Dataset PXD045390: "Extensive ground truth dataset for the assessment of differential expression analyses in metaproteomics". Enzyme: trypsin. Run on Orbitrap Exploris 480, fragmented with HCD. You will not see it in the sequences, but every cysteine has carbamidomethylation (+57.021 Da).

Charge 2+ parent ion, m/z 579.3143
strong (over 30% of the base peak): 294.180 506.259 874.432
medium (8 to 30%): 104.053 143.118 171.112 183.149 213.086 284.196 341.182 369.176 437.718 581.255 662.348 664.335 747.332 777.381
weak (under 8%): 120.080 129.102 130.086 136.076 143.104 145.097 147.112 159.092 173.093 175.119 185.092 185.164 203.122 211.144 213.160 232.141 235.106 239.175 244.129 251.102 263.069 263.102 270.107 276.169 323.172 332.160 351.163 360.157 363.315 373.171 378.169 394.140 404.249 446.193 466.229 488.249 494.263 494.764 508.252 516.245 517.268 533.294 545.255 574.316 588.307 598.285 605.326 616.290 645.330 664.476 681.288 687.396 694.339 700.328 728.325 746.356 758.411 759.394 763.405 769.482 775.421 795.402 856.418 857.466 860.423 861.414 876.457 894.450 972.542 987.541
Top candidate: GLIPDGVPDFK, probability 99%
Modified residues: none; Chemical formula: C54H84N12O16; Theoretical neutral mass: 1156.6128 Da; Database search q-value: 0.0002; Measured neutral mass: 1156.614 Da
Ion assignments: 120.080 -> imm. F; 129.102 -> y1-H2O+; 130.086 -> y1-NH3+; 143.118 -> a2+; 147.112 -> y1+; 171.112 -> b2+; 183.149 -> IP-CO internal; 185.092 -> PD-CO internal; 211.144 -> IP internal; 213.086 -> PD internal; 235.106 -> DF-CO internal; 263.102 -> DF internal; 270.107 -> PDG internal; 276.169 -> y2-H2O+; 284.196 -> b3+; 294.180 -> y2+; 360.157 -> PDF internal; 369.176 -> PDGV internal; 437.718 -> y8++; 466.229 -> PDGVP internal; 488.249 -> y4-H2O+; 494.263 -> y9++; 494.764 -> y9++ iso1; 506.259 -> y4+; 581.255 -> PDGVPD internal; 588.307 -> y5-NH3+; 605.326 -> y5+; 662.348 -> y6+; 777.381 -> y7+; 856.418 -> y8-H2O+; 874.432 -> y8+
Probably mixed in: DKDSVAMLPIMEGSLK [z=3] - 244.129 -> b2+; 404.249 -> y4+; 533.294 -> y5+; 545.255 -> b5+; 616.290 -> b6+; 664.335 -> y6+; 747.332 -> b7+